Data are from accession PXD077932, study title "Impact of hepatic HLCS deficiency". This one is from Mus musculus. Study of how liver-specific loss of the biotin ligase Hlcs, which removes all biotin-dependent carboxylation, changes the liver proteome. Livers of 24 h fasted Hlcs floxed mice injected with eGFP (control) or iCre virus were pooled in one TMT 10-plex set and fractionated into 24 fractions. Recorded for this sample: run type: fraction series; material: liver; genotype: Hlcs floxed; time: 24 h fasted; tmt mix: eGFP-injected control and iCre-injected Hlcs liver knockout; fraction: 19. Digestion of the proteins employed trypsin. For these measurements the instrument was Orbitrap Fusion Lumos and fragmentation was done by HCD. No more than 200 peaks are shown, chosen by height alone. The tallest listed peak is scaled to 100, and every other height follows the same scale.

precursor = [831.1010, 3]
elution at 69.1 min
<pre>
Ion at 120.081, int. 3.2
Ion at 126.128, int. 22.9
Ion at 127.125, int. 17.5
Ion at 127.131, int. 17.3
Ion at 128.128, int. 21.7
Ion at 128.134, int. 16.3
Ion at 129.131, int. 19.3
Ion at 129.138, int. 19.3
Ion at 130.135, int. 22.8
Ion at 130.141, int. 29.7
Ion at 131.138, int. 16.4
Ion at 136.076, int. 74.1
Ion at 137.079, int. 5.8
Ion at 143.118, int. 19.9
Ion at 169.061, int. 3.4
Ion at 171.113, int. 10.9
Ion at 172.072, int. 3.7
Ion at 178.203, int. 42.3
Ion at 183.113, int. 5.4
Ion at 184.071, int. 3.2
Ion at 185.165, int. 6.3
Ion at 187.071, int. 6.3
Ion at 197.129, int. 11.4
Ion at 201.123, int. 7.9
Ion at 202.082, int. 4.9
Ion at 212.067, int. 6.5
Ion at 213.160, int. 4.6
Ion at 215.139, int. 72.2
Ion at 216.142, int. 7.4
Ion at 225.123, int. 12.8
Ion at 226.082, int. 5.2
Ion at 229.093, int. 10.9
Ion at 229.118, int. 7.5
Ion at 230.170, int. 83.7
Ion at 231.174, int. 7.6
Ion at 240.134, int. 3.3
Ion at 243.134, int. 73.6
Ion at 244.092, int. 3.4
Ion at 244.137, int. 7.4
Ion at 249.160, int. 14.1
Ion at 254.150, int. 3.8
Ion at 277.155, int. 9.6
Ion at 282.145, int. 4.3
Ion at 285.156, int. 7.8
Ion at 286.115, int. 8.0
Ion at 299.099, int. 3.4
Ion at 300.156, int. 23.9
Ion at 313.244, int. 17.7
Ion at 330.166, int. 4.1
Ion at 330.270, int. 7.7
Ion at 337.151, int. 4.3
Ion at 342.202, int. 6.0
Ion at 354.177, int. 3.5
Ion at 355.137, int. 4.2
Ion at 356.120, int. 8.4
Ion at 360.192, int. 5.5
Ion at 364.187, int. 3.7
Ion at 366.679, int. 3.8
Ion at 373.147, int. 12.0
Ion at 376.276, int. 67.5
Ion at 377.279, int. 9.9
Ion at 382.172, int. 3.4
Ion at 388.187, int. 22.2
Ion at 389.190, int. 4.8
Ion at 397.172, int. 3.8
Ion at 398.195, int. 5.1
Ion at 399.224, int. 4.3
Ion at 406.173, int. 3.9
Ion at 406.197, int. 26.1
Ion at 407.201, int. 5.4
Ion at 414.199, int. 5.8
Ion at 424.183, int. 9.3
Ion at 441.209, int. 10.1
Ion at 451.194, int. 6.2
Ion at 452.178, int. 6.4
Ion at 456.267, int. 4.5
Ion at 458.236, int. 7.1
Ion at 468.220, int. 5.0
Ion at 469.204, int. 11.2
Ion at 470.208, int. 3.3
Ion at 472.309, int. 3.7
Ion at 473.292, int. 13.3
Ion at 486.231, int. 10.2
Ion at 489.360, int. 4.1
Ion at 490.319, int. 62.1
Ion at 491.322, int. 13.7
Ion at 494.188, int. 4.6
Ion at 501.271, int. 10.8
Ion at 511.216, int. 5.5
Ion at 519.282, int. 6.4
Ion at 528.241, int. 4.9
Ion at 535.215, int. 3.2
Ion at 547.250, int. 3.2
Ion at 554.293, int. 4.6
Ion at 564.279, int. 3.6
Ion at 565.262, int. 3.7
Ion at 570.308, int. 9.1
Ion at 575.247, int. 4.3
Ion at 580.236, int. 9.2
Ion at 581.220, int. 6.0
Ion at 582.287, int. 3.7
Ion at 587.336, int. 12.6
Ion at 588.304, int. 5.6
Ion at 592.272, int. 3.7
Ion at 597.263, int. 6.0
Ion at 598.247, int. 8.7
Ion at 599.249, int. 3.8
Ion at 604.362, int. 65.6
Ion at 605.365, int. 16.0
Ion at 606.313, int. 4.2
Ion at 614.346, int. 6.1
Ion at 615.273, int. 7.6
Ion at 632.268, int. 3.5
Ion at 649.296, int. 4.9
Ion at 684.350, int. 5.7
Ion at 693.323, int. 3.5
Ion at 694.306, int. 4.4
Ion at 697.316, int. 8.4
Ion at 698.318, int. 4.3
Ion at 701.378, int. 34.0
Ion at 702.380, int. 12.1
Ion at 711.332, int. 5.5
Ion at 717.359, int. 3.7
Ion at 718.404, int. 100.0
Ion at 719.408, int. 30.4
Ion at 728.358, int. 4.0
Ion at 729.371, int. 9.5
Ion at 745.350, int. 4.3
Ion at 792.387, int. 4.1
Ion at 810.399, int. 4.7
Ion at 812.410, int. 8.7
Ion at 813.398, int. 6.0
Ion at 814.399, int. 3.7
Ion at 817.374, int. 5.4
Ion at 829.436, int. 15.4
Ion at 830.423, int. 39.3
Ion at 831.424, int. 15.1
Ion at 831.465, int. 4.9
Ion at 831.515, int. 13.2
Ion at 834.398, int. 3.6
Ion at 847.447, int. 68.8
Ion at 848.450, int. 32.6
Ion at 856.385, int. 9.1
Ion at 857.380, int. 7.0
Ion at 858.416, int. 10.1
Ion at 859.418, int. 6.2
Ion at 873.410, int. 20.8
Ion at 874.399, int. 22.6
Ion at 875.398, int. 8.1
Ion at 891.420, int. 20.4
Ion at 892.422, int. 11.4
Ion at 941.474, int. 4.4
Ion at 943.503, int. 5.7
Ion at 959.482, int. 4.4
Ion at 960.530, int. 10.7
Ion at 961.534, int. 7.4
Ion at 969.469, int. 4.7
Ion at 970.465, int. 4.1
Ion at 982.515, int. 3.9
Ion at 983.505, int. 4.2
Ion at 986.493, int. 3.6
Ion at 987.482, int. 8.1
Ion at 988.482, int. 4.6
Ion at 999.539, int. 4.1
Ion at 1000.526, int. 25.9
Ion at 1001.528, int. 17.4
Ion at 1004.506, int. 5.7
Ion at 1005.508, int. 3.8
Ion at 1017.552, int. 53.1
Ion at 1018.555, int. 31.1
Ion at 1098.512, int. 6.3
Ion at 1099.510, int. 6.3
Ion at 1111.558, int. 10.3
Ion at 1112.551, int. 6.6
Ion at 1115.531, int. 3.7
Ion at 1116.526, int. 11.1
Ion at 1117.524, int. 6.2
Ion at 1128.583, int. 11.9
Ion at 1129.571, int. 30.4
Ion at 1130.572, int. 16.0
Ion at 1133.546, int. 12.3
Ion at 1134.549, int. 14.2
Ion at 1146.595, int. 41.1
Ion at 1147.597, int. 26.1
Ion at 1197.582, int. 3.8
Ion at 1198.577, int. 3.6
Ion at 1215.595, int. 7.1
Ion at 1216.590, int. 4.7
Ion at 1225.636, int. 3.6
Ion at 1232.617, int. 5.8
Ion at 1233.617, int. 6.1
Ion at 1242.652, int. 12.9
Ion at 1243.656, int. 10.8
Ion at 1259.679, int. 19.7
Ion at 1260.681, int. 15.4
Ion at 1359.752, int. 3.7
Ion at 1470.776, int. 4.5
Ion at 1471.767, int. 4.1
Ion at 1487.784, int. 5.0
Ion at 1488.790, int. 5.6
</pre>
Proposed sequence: ELYLSNNGIEVIEGLENNNK[TMT6plex], secure, 99%
PTMs: a TMT 6/10/11-plex tag on K20 | Elemental formula: C105[13C]4H176N27[15N]O38 | Theoretical neutral mass: 2490.2805 Da | Mass error: +0.3 ppm | Share of listed intensity explained: 76% | Protein's organism: Mus musculus | Order taken from the database: E1-L2
Explained peaks: 126.128 reporter ion | 127.125 reporter ion | 127.131 reporter ion | 128.128 reporter ion | 128.134 reporter ion | 129.131 reporter ion | 129.138 reporter ion | 130.135 reporter ion | 130.141 reporter ion | 131.138 reporter ion | 136.076 immonium Y | 137.079 immonium Y isotope | 143.118 int(GI-CO) | 169.061 int(EG-H2O) | 171.113 int(GI) | 172.072 int(NG) | 183.113 int(LS-H2O) | 184.071 int(SN-H2O) | 185.165 int(VI-CO) | 187.071 int(EG) | 201.123 int(LS) | 202.082 int(SN) | 213.160 int(VI) | 215.139 a2+ | 216.142 a2+ isotope | 225.123 b2-H2O+ | 226.082 int(EN-H2O) | 229.093 int(NN) | 229.118 int(EV) | 230.170 intact tag | 231.174 intact tag isotope | 243.134 b2+ | 244.092 int(EN) | 244.137 b2+ isotope | 249.160 int(LY-CO) | 277.155 int(LY) | 282.145 int(GIE-H2O) | 285.156 int(NGI) | 286.115 int(NNG) | 300.156 int(GIE) | 342.202 int(IEV) | 364.187 int(YLS) | 373.147 int(SNNG) | 376.276 y1+ | 377.279 y1+ isotope | 388.187 b3-H2O+ | 389.190 b3-H2O+ isotope | 399.224 int(GIEV) | 406.197 b3+ | 407.201 b3+ isotope | 414.199 int(NGIE) | 472.309 y2-H2O+ | 473.292 y2-NH3+ | 490.319 y2+ | 491.322 y2+ isotope | 501.271 b4-H2O+ | 519.282 b4+ | 587.336 y3-NH3+ | 588.304 b5-H2O+ | 604.362 y3+ | 605.365 y3+ isotope | 606.313 b5+ | 701.378 y4-NH3+ | 702.380 y4-NH3+ isotope | 718.404 y4+ | 719.408 y4+ isotope | 817.374 b7-NH3+ | 834.398 b7+ | 847.447 y5+ | 848.450 y5+ isotope | 873.410 b8-H2O+ | 874.399 b8-NH3+ | 875.398 b8-NH3+ isotope | 891.420 b8+ | 892.422 b8+ isotope | 943.503 y15++ | 960.530 y6+ | 961.534 y6+ isotope | 986.493 b9-H2O+ | 987.482 b9-NH3+ | 988.482 b9-NH3+ isotope | 999.539 y7-H2O+ | 1000.526 y7-NH3+ | 1001.528 y7-NH3+ isotope | 1004.506 b9+ | 1005.508 b9+ isotope | 1017.552 y7+ | 1018.555 y7+ isotope | 1115.531 b10-H2O+ | 1116.526 b10-NH3+ | 1117.524 b10-NH3+ isotope | 1128.583 y8-H2O+ | 1129.571 y8-NH3+ | 1130.572 y8-NH3+ isotope | 1133.546 b10+ | 1134.549 b10+ isotope | 1146.595 y8+ | 1147.597 y8+ isotope | 1215.595 b11-NH3+ | 1216.590 b11-NH3+ isotope | 1232.617 b11+ | 1233.617 b11+ isotope | 1242.652 y9-NH3+ | 1243.656 y9-NH3+ isotope | 1259.679 y9+ | 1260.681 y9+ isotope | 1470.776 y11-NH3+ | 1471.767 y11-NH3+ isotope | 1487.784 y11+ | 1488.790 y11+ isotope